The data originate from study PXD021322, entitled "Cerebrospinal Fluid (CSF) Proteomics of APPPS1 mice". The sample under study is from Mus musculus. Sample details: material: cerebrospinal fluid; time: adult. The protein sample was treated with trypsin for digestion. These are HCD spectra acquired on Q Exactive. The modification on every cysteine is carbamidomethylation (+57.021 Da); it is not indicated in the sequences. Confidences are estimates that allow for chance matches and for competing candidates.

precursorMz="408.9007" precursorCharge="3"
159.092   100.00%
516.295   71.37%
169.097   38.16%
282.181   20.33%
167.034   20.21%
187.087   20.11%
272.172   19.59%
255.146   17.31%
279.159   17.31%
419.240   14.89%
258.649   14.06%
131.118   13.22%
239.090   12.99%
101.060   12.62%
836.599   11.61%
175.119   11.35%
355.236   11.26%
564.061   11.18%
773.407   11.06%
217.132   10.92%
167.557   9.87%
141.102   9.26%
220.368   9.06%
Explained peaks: 141.10: int. PA-CO, 159.09: imm W, 169.10: int. PA, 175.12: y1, 255.15: y2-NH3, 258.65: y4++, 272.17: y2, 282.18: int. PAL, 419.24: y3, 516.30: y4
Best match: LQPALWPFPR [probable]
Modified residues: none
Precursor mass error: -1.0 ppm
Explained intensity: 65%
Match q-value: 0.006
Source protein: Beta-hexosaminidase subunit beta (Hexb, P20060)
Protein's organism: Mus musculus